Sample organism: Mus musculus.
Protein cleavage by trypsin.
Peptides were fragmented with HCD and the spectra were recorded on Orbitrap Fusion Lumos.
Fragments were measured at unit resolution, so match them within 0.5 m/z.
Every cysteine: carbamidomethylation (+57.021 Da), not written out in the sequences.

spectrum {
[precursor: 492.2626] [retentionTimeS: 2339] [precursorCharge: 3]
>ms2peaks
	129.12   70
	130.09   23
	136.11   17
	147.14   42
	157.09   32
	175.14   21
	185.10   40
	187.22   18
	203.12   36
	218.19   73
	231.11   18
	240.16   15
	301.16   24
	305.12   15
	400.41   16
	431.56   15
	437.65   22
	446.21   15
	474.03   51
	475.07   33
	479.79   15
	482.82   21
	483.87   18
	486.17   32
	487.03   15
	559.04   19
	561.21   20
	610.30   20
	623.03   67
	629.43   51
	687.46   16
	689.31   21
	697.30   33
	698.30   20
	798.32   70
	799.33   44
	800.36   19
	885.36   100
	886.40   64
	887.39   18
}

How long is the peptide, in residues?
13 residues long.

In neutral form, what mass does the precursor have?
M = (m/z − 1.00728) × 3 = 1473.766 Da.

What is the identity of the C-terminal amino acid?
K = lysine.

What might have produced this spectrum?
TEKEGIQKDLDAK
Est. probability: 99%

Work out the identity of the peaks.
{"129.12": "y1-H2O", "147.14": "y1", "203.12": "a2", "218.19": "y2", "231.11": "b2", "400.41": "y7-H2O²⁺", "446.21": "y4", "559.04": "y10²⁺", "561.21": "y5", "623.03": "y11²⁺", "629.43": "b11²⁺", "687.46": "y12²⁺", "689.31": "y6"}